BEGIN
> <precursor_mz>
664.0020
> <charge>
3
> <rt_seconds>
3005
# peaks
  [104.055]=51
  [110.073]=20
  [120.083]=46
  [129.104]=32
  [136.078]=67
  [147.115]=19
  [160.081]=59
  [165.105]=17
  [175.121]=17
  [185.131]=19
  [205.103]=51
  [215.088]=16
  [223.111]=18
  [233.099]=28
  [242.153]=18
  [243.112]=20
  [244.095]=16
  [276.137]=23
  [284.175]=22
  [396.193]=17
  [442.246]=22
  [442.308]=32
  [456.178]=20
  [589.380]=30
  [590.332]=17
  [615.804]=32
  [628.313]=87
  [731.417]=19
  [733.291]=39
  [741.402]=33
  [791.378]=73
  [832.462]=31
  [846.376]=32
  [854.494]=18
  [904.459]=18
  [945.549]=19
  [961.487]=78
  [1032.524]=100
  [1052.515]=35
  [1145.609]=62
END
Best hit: HSEESINTM(ox)LTNLESLR - 0.90
Modifications: oxidation on M9; Elemental formula: C81H136N24O32S; Precursor error: +18.5 ppm; Intensity explained: 11%; Bond coverage: 4 of 16; Source protein: NAD(+)--rifampin ADP-ribosyltransferase (arr, A0AAW9K1A3); Protein positions: 112-128; Organism: Carnobacterium maltaromaticum; Neutral mass: 1988.984 Da
Fragment annotation: 104.055 is Imm-M, 110.073 is Imm-H, 175.121 is y1, 731.417 is y6, 832.462 is y7, 945.549 is y8

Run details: Sample conditions: material: bacterial cells; medium: meat simulation medium; time: exponential growth phase. enzyme=trypsin. How were the spectra acquired? On Q Exactive HF-X, using HCD.